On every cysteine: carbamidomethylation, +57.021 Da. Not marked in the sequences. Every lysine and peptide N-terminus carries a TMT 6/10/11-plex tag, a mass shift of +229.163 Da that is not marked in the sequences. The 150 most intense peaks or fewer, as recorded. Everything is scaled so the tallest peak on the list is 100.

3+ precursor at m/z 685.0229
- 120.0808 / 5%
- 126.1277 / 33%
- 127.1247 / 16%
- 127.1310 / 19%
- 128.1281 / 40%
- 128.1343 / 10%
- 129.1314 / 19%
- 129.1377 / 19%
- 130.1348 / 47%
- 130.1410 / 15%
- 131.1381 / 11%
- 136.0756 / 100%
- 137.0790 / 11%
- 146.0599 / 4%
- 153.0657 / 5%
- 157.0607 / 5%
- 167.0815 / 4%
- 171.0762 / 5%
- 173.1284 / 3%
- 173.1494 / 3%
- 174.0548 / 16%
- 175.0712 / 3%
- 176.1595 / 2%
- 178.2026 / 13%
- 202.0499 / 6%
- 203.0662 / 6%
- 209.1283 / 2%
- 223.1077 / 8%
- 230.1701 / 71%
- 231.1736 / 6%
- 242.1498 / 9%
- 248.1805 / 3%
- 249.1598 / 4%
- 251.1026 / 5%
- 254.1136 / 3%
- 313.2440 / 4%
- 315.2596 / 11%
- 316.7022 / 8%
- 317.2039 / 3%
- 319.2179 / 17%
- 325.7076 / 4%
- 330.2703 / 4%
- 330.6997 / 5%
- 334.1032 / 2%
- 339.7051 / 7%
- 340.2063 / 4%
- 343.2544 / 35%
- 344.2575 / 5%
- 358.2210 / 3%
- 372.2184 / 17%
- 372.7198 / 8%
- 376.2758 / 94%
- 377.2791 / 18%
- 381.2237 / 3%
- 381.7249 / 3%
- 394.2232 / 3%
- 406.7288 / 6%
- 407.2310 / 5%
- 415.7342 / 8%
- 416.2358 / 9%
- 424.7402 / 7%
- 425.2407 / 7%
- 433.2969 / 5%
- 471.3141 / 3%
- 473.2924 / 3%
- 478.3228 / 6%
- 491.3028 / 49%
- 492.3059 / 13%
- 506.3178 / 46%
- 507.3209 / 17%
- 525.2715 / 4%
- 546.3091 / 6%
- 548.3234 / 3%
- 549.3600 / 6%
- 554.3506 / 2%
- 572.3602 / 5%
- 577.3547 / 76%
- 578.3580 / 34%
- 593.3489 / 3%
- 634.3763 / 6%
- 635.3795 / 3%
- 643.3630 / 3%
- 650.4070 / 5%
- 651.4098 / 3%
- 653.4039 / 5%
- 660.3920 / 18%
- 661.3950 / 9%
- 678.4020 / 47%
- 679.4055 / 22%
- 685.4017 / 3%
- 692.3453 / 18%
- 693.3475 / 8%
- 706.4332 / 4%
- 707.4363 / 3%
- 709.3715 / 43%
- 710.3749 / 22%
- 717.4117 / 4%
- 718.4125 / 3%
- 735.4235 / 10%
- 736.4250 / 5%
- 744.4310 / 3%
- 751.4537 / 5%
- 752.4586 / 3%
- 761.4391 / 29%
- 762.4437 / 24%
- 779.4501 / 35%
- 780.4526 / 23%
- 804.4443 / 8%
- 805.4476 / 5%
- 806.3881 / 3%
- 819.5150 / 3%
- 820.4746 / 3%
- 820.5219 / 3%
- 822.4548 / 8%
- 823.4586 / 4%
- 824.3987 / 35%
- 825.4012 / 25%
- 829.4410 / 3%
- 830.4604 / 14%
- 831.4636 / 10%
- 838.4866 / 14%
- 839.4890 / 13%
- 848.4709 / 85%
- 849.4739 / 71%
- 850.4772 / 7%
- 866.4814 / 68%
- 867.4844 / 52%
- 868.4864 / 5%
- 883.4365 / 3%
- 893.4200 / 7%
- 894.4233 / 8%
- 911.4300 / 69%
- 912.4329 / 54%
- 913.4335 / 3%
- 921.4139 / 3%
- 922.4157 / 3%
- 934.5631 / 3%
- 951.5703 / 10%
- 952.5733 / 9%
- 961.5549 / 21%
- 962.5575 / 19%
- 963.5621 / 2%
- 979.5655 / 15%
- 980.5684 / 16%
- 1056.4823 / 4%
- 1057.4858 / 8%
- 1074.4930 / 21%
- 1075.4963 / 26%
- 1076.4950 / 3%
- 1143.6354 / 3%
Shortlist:
1. LYATTSLYSDW(+31.99)DK [probable]
Mods: dioxidation on W11
Formula: C88[13C]8H143N17[15N]2O30
Calculated mass: 2052.0457 Da
Matched intensity: 82%
Bonds covered: 12 of 12
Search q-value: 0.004
Protein match: Selenium-binding protein 2 (Selenbp2, Q63836)
Neutral mass: 2052.047 Da
Marked peaks: imm Y (136.0756); y1 (376.2758); b6-H2O (848.4709); b3 (577.3547); b6-H2O M+1 (849.4739); cleaved tag (230.1701); y5 (911.4300); b6 (866.4814); y5 M+1 (912.4329); b6 M+1 (867.4844); y2 (491.3028); reporter ion (130.1348); b4 (678.4020); b2 (506.3178); y3 (709.3715); reporter ion (128.1281); b5 (779.4501); y4 (824.3987); b1 (343.2544); b3 M+1 (578.3580); reporter ion (126.1277); b5-H2O (761.4391); y6 M+1 (1075.4963); y4 M+1 (825.4012); b5-H2O M+1 (762.4437); b5 M+1 (780.4526); b4 M+1 (679.4055); y3 M+1 (710.3749); y6 (1074.4930); b7-H2O (961.5549); reporter ion (129.1377); b7-H2O M+1 (962.5575); reporter ion (127.1310); reporter ion (129.1314); y3-NH3 (692.3453); y1 M+1 (377.2791); b4-H2O (660.3920); b2 M+1 (507.3209); b7 M+1 (980.5684); reporter ion (127.1247); reporter ion (130.1410); b7 (979.5655); a6 (838.4866); a6 M+1 (839.4890); y2 M+1 (492.3059); imm Y M+1 (137.0790); a1 (315.2596); reporter ion (131.1381); a7 (951.5703); reporter ion (128.1343); b4-H2O M+1 (661.3950); a7 M+1 (952.5733); YS-CO internal (223.1077); y3-NH3 M+1 (693.3475); y5-H2O (893.4200); b6-H2O M+2 (850.4772); a3 (549.3600); cleaved tag M+1 (231.1736); a2 (478.3228); SD internal (203.0662); b1 M+1 (344.2575); YS internal (251.1026); a5 (751.4537); a4 (650.4070); b6 M+2 (868.4864); y6-H2O (1056.4823); y5 M+2 (913.4335); a4 M+1 (651.4098); y4-H2O (806.3881); y6 M+2 (1076.4950); y2-H2O (473.2924); a5 M+1 (752.4586); SD-CO internal (175.0712); b7-H2O M+2 (963.5621); DW(+31.99) internal (334.1032)

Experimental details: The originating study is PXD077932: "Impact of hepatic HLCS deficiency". The sample derives from Mus musculus. Recorded for this sample: run type: fraction series; material: liver; genotype: Hlcs floxed; time: 24 h fasted; tmt mix: eGFP-injected control and iCre-injected Hlcs liver knockout; fraction: 10. The proteins were cleaved with trypsin. The measurements used Orbitrap Fusion Lumos as the mass spectrometer and HCD for fragmentation.